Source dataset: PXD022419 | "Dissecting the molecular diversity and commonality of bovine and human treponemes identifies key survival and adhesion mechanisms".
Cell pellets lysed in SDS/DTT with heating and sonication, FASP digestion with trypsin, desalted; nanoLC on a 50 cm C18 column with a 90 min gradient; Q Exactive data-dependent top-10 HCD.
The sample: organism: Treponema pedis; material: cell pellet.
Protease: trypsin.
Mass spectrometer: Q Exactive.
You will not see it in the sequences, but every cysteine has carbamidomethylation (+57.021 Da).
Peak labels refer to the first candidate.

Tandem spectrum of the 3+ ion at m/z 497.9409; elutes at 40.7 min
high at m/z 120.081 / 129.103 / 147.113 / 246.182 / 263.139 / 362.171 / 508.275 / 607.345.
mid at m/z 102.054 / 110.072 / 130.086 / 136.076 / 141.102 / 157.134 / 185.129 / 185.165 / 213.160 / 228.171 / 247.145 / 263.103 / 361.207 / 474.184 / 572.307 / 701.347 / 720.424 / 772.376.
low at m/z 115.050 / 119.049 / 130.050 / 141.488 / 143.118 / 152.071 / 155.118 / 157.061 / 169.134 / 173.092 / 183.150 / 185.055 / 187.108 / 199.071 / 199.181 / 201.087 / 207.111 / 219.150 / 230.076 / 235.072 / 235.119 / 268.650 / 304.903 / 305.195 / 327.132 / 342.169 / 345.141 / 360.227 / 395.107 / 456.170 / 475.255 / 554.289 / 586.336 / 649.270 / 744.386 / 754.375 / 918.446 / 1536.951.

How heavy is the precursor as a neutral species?
Neutral mass: 1490.801 Da; formula: (m/z − 1.00728) × 3.

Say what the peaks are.
mz,ion
147.113,y1
246.182,y2
361.207,y3
508.275,y4
607.345,y5
720.424,y6
228.171,b2
572.307,b6
701.347,b7
772.376,b8
129.103,y1-H2O
130.086,y1-NH3
141.102,b3-H2O^2
554.289,b6-H2O
342.169,b7-H2O^2
754.375,b8-H2O
744.386,a8
157.134,internal AL-CO
173.092,internal AE-CO
185.129,internal AL
185.165,internal LV-CO
201.087,internal AE
213.160,internal LV
219.150,internal VF-CO
247.145,internal VF
263.103,internal FD
345.141,internal AEGS
360.227,internal LVF
362.171,internal VFD
475.255,internal LVFD
102.054,E immonium
120.081,F immonium

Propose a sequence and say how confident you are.
KVAEGSEALVFDVK (0.99)

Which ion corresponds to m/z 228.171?
mz=228.171; ion=b2; description=the first 2 residues (KV), charge 1+

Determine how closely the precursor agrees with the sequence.
The calculated m/z equals 497.9400; accordingly, the error equals +1.9 ppm.